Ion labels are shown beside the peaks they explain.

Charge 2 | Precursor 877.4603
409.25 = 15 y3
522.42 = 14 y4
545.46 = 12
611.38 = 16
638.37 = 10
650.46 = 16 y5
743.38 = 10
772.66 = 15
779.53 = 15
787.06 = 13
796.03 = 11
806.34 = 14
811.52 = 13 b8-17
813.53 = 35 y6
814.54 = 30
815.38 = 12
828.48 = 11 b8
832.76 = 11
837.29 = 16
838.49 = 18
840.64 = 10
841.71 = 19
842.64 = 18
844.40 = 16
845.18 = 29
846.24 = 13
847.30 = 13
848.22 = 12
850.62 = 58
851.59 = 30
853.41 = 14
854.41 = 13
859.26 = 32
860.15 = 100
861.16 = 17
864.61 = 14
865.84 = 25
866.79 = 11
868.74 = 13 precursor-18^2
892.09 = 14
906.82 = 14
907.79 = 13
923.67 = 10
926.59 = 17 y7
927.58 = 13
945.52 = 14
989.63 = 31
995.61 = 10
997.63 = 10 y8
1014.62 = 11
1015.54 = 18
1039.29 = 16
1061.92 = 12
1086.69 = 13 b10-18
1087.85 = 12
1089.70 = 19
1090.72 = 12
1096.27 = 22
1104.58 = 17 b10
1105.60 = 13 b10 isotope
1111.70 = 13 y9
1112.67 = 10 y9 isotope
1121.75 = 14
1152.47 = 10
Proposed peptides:
1. ATVEELNALYQIFSR (99%)
Elemental formula: C79H124N20O25
Monoisotopic mass: 1752.9046 Da
Explained intensity: 19%
Source protein: ATP-dependent Clp protease proteolytic subunit (CHLRE_06g299650v5, A8INX1)
Protein positions: 195-209
Taxon: Chlamydomonas reinhardtii
Measured neutral mass: 1752.906 Da

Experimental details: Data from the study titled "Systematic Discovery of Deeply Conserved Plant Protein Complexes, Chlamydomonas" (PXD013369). The analysed material came from Chlamydomonas reinhardtii. The sample: run type: fraction series; strain: UTEX 2337 (cell wall-less); material: whole cells; extract: nuclear extract (CelLytic PN kit); method: size exclusion fractionation (BioSep-SEC-s4000), Orbitrap Fusion; fraction: 27. Enzyme used for proteolysis: trypsin. Fragments were measured at unit resolution, so match them within 0.5 m/z.